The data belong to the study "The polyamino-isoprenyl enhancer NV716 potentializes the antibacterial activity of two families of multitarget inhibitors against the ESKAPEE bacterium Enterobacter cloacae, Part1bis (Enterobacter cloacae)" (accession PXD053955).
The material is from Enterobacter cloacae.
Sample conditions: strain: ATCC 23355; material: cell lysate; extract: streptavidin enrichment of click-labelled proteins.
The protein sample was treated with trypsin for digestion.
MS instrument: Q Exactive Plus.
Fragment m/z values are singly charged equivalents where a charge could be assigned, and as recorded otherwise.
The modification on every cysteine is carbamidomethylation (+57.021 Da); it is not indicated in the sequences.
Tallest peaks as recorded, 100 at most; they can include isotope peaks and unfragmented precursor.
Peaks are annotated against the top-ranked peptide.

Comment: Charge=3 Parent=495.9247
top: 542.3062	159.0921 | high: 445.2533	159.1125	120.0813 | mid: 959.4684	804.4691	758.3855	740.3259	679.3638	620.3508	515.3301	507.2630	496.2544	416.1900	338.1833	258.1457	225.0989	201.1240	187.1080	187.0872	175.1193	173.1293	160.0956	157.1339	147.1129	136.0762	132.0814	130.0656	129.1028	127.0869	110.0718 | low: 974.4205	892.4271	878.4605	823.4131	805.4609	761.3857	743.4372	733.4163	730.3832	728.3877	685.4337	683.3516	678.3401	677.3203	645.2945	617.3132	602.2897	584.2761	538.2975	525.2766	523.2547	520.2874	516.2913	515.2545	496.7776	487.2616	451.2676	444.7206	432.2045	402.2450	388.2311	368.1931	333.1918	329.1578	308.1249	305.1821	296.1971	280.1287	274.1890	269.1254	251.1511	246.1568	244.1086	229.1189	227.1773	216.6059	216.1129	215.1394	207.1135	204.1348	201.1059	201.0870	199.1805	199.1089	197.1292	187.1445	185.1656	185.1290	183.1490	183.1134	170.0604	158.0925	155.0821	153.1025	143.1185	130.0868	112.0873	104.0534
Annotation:
175.1193 y(1) +R
274.1890 y(2) +V
388.2311 y(3) +N
445.2533 y(4) +G
542.3062 y(5) +P
728.3877 y(6) +W
225.0989 b(2) +SH
338.1833 b(3) +L
451.2676 b(4) +L
538.2975 b(5) +S
758.3855 b(7) +YG
158.0925 y(1)-NH3
525.2766 y(5)-NH3
520.2874 b(5)-H2O
683.3516 b(6)-H2O
127.0869 int. PG-CO
155.0821 int. PG
173.1293 int. LS-CO
183.1134 int. LS-H2O
199.1805 int. LL-CO
201.1240 int. LS
216.1129 int. GW-CO
227.1773 int. LL
244.1086 int. GW
251.1511 int. HL
269.1254 int. PGN
308.1249 int. SYG
368.1931 int. PGNV
110.0718 imm H
112.0873 imm R-NH3
136.0762 imm Y
159.0921 imm W
160.0956 imm W iso1
Proposed peptide: SHLLSYGWPGNVR
Probability correct: 0.99
Lower-ranked matches: nothing close
Modified residues: none
Chemical formula: C68H100N20O18
Error: -0.1 ppm
Source protein: Anaerobic nitric oxide reductase transcription regulator NorR (norR, A0A144JZP9)
Location: 393-405
Species: Enterobacter cloacae
Order not fixed by the main ion series: S1-H2, Y6-G7